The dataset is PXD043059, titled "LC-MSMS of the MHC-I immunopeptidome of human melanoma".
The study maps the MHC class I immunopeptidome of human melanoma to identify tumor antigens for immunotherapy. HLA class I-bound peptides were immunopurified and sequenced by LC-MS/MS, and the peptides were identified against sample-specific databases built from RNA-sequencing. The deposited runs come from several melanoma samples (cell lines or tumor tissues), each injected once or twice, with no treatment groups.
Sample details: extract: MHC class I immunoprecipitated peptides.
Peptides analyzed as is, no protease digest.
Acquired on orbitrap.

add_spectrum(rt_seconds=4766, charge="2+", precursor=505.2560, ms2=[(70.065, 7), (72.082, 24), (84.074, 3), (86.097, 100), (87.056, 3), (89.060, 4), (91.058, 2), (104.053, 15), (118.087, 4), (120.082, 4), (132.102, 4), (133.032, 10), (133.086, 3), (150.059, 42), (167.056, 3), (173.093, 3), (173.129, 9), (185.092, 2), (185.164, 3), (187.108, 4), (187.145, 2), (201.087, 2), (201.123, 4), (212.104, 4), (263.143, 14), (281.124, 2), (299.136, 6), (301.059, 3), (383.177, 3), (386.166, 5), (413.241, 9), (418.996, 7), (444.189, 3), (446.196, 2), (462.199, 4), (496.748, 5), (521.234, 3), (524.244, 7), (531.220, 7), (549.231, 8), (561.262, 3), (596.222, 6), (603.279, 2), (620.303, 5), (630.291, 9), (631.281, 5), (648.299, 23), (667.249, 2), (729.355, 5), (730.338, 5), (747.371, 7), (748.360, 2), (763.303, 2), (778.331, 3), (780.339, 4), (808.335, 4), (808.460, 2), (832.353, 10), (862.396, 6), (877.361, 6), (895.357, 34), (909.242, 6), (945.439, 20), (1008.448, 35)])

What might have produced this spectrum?
SPNSYVVIM - 99%

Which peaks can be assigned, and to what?
70.065	Imm-P
72.082	Imm-V
86.097	Imm-L/I
87.056	Imm-N
104.053	Imm-M
150.059	y(1)
185.092	b(2)
212.104	internal PN
263.143	y(2)
281.124	b(3)-18
299.136	b(3)
386.166	b(4)
462.199	internal PNSY
496.748	parent-17^2
521.234	a(5)
531.220	b(5)-18
549.231	b(5)
620.303	a(6)
630.291	b(6)-18
631.281	b(6)-17
648.299	b(6)
729.355	b(7)-18
730.338	b(7)-17
747.371	b(7)

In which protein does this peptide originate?
Acetyl-CoA carboxylase 1 (ACACA, Q13085), residues 689 to 697.

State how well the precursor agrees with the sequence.
The error is +2.4 ppm, given a calculated m/z of 505.2548.